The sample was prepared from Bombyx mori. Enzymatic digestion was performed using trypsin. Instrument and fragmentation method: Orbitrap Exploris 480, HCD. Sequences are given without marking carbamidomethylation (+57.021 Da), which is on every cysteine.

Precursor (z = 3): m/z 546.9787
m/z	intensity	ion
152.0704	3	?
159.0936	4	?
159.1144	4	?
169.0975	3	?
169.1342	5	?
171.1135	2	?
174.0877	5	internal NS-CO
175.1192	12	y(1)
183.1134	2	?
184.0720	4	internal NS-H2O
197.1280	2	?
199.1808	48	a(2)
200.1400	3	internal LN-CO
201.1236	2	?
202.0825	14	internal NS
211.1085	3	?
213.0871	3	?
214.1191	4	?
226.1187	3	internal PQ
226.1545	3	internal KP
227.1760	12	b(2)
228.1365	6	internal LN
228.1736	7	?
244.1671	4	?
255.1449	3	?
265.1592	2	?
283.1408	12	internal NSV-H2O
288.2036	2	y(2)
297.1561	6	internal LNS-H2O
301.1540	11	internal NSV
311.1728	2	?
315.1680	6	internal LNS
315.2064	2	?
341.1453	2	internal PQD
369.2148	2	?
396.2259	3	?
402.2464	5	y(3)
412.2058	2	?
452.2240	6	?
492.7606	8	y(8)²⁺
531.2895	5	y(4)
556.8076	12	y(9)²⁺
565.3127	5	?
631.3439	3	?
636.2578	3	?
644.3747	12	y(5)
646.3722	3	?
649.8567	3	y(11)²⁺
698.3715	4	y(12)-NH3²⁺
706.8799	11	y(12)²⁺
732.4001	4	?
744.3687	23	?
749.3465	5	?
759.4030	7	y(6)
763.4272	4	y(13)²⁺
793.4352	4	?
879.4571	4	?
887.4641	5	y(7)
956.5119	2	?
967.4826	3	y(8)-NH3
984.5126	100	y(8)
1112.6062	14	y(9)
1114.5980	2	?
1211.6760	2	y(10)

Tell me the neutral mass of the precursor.
That works out to 1637.914 Da: (m/z − 1.00728) × 3.

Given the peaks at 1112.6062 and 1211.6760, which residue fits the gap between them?
Here the gap is 99.0698, a match for valine (V) with its residue mass of 99.0684.

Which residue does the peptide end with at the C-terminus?
R, arginine.

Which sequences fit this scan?
ILNSVKPQDLENLR
Match confidence: 99%
Alternatives: n/a